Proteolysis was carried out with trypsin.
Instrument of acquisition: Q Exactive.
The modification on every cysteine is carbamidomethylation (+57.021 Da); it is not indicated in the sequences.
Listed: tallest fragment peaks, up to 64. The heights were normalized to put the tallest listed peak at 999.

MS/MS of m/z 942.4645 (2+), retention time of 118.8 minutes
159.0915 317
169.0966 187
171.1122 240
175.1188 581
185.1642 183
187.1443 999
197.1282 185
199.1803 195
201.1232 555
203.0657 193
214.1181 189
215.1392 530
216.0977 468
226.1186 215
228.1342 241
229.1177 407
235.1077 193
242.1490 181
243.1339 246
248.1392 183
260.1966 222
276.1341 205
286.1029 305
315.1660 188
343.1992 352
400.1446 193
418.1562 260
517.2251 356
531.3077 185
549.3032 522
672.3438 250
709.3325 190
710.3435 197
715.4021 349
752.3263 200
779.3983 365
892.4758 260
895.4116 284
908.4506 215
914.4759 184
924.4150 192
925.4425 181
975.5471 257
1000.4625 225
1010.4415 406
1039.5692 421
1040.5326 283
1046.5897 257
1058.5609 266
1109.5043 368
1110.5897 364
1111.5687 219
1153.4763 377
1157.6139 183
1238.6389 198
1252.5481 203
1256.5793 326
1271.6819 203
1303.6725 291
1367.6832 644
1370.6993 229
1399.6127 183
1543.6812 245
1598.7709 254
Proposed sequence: DSTNVEQAFITM(ox)AAEIK (confident)
Chemical formula: C80H130N20O30S
Share of listed intensity explained: 27%
Bonds covered: 10 of 16
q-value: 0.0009
Fragment matches:
y2: 260.1966
y5: 531.3077
y7: 779.3983
y8: 892.4758
y9: 1039.5692
y10: 1110.5897
y11: 1238.6389
y12: 1367.6832
b2: 203.0657
b4: 418.1562
b5: 517.2251
y7-CH4SO: 715.4021
y9-CH4SO: 975.5471
y10-CH4SO: 1046.5897
b3-H2O: 286.1029
b4-H2O: 400.1446
int(TNV): 315.1660